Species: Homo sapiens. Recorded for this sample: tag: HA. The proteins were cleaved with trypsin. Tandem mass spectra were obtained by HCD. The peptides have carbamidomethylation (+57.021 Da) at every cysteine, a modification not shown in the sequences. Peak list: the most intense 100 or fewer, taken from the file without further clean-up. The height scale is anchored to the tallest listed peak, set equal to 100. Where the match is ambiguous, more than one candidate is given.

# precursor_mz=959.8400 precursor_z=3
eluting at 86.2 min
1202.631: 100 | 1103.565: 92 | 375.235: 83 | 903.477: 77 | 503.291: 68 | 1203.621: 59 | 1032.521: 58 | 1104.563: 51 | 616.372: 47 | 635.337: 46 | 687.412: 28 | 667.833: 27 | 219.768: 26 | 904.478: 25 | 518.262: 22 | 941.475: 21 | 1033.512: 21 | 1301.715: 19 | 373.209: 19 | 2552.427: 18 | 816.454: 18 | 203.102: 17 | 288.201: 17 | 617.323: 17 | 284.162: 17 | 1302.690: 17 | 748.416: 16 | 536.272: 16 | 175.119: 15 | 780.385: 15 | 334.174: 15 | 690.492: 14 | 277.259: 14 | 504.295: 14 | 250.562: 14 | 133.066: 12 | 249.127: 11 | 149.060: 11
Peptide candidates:
#1 TTVAYVINEASQGQLVVAESEALQSLR isolated at M+1 90%
Chemical formula: C124H206N34O44
Calculated monoisotopic mass: 2875.4927 Da
Share of listed intensity explained: 76%
Protein match: Mitogen-activated protein kinase kinase kinase 5 (MAP3K5, Q99683)
Neutral mass: 2876.498 Da (M+1 peak)
Peak identities:
175.119 y1
203.102 b2
284.162 b3-H2O
288.201 y2
334.174 internal VAY
373.209 b4
375.235 y3
503.291 y4
504.295 y4 M+1
518.262 b5-H2O
536.272 b5
616.372 y5
617.323 b6-H2O
635.337 b6
687.412 y6
748.416 b7
816.454 y7
903.477 y8
904.478 y8 M+1
1032.521 y9
1103.565 y10
1104.563 y10 M+1
1202.631 y11
1301.715 y12